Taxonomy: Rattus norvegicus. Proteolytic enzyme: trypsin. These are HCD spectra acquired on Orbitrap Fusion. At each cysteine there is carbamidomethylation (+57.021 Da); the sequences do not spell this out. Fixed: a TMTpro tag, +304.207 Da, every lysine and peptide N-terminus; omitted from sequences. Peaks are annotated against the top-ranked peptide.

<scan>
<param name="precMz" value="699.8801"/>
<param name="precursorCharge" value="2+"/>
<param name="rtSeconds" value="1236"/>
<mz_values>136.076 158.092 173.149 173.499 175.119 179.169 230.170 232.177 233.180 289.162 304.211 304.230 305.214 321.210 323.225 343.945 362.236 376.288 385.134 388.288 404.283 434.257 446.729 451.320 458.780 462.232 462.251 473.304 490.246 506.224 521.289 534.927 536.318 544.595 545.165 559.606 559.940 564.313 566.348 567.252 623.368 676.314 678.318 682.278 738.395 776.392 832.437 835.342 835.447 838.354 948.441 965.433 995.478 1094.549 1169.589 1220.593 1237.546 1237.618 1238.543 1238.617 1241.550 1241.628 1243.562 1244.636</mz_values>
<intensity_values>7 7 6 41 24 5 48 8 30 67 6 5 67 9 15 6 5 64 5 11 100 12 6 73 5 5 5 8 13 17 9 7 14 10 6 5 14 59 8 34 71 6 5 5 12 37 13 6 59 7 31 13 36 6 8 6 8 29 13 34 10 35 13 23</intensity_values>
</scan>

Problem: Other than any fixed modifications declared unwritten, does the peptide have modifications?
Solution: No, nothing to report.

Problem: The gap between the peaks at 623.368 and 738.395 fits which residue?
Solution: Taking the difference yields 115.027, in agreement with aspartate (D), residue mass 115.027.

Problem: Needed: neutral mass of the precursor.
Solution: The expression (m/z − 1.00728) × 2 evaluates to 1397.746 Da.

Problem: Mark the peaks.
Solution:
- y1, 451.320
- y2, 566.348
- y3, 623.368
- y4, 738.395
- y5, 835.447
- y6, 995.478
- b1, 404.283
- b2, 564.313
- b4, 776.392
- b6, 948.441
- a1, 376.288
- a2, 536.318
- int(PDGD), 385.134
- whole tag, 305.214

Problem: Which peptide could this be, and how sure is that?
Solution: VCPDGDK (confidence 99%)

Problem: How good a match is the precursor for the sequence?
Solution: Referenced to the computed m/z of 699.8808, the error is -1.0 ppm.

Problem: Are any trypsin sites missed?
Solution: No site was missed.

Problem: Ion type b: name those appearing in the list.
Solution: b1, b2, b4 and b6.